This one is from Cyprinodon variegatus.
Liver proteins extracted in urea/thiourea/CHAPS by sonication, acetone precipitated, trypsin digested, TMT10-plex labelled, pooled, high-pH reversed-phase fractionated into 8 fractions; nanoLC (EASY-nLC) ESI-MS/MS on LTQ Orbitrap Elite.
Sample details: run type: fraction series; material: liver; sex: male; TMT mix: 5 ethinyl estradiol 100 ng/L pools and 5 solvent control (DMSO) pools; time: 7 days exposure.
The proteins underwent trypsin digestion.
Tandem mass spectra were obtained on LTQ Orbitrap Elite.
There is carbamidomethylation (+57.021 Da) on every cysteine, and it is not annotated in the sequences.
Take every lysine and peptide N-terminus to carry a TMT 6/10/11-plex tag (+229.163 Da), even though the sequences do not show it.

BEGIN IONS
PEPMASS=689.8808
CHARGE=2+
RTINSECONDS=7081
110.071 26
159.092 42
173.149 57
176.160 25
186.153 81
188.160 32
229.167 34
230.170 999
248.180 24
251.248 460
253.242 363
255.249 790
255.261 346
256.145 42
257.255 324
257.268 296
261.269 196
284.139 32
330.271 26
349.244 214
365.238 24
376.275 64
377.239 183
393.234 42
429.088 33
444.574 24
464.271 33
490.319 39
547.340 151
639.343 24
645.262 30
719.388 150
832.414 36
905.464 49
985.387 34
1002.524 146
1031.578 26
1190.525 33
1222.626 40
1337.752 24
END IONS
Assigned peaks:
376.275: y1
490.319: y2
547.340: y3
719.388: y5
905.464: y6
1002.524: y7
377.239: b1
832.414: b5
349.244: a1
159.092: immonium W
230.170: cleaved tag
Likeliest peptide: FPWGDGNK 99%
PTMs: only the fixed ones
Elemental formula: C59[13C]8H97N13[15N]2O16
Calculated mass: 1377.7447 Da
Mass error: +1.7 ppm
Share of listed intensity explained: 37%
Observed mass: 1377.747 Da